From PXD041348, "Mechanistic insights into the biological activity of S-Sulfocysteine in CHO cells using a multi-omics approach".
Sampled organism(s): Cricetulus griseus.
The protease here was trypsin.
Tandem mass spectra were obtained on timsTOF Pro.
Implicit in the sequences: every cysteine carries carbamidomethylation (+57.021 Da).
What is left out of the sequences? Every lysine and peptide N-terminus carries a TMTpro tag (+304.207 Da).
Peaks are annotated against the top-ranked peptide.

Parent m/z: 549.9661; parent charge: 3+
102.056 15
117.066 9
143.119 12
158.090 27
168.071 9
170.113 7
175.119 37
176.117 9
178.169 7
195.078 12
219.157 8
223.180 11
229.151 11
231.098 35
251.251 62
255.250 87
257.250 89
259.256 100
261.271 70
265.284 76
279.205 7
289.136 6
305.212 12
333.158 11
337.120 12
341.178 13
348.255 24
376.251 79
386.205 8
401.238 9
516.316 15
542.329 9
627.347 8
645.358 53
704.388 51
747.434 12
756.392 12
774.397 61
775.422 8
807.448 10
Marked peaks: 175.119 y1; 516.316 y4; 645.358 y5; 774.397 y6; 376.251 b1; 704.388 b5; 775.422 b6; 158.090 y1-NH3; 386.205 y3-NH3; 627.347 y5-H2O; 756.392 y6-H2O; 542.329 b3-H2O; 348.255 a1; 747.434 a6; 102.056 imm. E; 305.212 intact tag
Putative peptide: APSSGAVEEILDR, almost certain, 99%
PTMs: only the fixed ones
Chemical formula: C64[13C]7H119N17[15N]2O25
Monoisotopic mass: 1646.8800 Da
Matched intensity: 39%
Cleavages seen: 7 of 12
Stretches of unproven order: P2-G5, I10-D12